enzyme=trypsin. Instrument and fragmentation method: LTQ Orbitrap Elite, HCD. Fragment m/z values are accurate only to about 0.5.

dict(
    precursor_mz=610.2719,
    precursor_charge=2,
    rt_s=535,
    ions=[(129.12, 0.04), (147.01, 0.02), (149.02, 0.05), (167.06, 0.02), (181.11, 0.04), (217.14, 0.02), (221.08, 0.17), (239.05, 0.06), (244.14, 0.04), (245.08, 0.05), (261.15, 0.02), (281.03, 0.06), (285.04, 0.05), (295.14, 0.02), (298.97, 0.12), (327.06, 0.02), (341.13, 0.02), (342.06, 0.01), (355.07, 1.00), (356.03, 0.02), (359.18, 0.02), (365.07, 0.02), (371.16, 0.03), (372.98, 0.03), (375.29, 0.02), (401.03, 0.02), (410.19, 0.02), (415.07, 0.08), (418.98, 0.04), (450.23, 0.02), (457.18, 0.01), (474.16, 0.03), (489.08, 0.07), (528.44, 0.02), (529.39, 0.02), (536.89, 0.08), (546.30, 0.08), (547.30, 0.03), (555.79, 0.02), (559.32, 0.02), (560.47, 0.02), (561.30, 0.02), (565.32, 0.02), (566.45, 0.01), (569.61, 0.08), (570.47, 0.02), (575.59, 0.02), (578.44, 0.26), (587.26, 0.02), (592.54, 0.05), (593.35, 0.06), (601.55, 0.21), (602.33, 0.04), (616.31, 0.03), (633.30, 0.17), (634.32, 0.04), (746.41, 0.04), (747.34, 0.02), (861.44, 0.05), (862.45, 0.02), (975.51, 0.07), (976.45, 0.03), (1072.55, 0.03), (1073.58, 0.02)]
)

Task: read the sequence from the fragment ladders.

Charge 2+ and m/z 610.2719 put the neutral mass of the precursor at 1218.529 Da.

Here is the y series, read from the C-terminus and starting from water plus a proton (19.018):
y1 147.01: +127.99 = K/Q
y2 261.15: +114.14 = N
y3 375.29: +114.14 = N
y5 546.30: +171.01 = a gap that may be G + N (this step gives no order)
y6 633.30: +87.00 = S
y7 746.41: +113.11 = L/I
y8 861.44: +115.03 = D
y9 975.51: +114.07 = N
y10 1072.55: +97.04 = P
How far from the last y ion to MH+? 146.99 = maybe F, or M(+15.99)

The b ions, taken from the N-terminus, build up from a proton (1.007):
b2 245.08: +244.07 = a gap that may be D + E, or F + P, or L/I + M, or M(+15.99) + P (this step gives no order)
b3 359.18: +114.10 = N
b4 474.16: +114.98 = D
b5 587.26: +113.10 = L/I

These steps get as far as [gap 146.99]PNDLS[gap 171.01]NN(K/Q), leaving the gaps open. I and L are not distinguished.

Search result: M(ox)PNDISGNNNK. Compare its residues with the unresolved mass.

- M(ox): calculated 147.035, observed 146.99
- GN: calculated 171.064, observed 171.01
Its calculated mass is 1218.530 Da, and the precursor gives 1218.529.

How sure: near certain, 99%
Fragment matches: 601.55 parent-H2O++ | 633.30 y6 | 546.30 y5 | 536.89 y10++ | 975.51 y9 | 861.44 y8 | 245.08 b2 | 746.41 y7 | 129.12 y1-H2O | 634.32 y6 isotope | 244.14 y2-NH3 | 474.16 b4 | 1072.55 y10 | 616.31 y6-NH3 | 976.45 y9 isotope | 547.30 y5 isotope | 375.29 y3 | 862.45 y8 isotope | 147.01 y1 | 587.26 b5 | 217.14 a2 | 261.15 y2 | 747.34 y7 isotope | 359.18 b3 | 341.13 b3-H2O | 457.18 b4-NH3